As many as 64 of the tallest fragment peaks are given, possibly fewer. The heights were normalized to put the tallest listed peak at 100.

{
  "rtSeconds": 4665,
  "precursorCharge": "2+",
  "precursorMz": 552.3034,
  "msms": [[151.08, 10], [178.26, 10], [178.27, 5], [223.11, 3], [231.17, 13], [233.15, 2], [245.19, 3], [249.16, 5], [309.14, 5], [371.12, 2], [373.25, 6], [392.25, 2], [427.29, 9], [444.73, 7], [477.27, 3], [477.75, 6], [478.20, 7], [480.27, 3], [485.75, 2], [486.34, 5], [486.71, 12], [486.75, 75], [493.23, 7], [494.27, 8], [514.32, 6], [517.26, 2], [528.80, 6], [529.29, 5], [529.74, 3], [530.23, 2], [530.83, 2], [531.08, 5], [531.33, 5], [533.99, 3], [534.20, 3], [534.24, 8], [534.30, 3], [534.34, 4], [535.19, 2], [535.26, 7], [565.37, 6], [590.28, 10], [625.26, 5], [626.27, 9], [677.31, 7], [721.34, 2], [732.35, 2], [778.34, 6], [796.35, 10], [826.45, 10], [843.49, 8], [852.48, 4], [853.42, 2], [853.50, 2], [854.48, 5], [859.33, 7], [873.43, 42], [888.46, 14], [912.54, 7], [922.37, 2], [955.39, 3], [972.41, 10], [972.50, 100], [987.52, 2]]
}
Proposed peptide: LPDYTSPVVL (probable, 90%)
Chemical formula: C52H82N10O16
Monoisotopic mass: 1102.5910 Da
From protein: Developmentally-regulated GTP-binding protein 1 (DRG1, Q9Y295)
Residues: 302-311
Residues whose order the peaks leave open: L1-T5, P7-V8
Fragment annotation:
  231.17 y2
  427.29 y4
  514.32 y5
  590.28 b5
  677.31 b6
  873.43 b8
  972.50 b9

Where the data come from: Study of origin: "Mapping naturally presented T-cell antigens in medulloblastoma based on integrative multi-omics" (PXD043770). The sample was taken from Homo sapiens. Was there a digestion step? No, the peptides were measured without protease treatment. Fragmentation: CID; instrument: Orbitrap Fusion Lumos.